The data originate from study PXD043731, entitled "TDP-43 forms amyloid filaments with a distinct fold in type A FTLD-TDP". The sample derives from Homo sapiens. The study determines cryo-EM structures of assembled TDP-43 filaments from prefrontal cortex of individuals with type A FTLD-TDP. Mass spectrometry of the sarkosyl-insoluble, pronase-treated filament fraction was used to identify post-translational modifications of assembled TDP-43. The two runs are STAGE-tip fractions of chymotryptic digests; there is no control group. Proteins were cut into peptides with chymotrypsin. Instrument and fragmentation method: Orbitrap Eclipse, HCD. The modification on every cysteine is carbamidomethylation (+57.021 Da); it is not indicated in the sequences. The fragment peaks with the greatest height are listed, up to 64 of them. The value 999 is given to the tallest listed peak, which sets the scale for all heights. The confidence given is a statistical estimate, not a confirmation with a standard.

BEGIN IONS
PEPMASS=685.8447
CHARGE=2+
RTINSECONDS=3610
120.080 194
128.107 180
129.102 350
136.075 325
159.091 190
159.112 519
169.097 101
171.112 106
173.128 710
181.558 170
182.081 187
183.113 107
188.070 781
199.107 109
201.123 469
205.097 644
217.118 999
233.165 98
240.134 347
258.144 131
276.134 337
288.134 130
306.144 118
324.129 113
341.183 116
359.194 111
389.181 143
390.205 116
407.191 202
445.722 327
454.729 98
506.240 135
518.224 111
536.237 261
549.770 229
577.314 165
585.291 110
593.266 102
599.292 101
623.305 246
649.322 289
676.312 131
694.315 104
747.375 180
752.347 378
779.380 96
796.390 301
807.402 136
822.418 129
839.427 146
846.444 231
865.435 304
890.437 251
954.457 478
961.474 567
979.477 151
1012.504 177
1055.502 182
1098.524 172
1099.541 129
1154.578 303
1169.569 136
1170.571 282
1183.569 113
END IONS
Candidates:
  VTGTFIEKYDPT | near certain
Molecular formula: C63H95N13O21
Calculated monoisotopic mass: 1369.6765 Da
Share of listed intensity explained: 40%
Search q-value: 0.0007
Observed mass: 1369.675 Da
Order taken from the database: V1-T2, K8-D10, P11-T12
Fragment matches:
m/z 120.080: immonium F
m/z 136.075: immonium Y
m/z 173.128: a2
m/z 183.113: b2-H2O
m/z 199.107: y2-H2O
m/z 201.123: b2
m/z 217.118: y2
m/z 240.134: b3-H2O
m/z 258.144: b3
m/z 288.134: GTF-H2O internal
m/z 306.144: GTF internal
m/z 341.183: b4-H2O
m/z 359.194: b4
m/z 390.205: FIE internal
m/z 407.191: KYD internal
m/z 536.237: EKYD internal
m/z 623.305: y5
m/z 752.347: y6
m/z 865.435: y7
m/z 1012.504: y8
m/z 1154.578: b10
m/z 1170.571: y10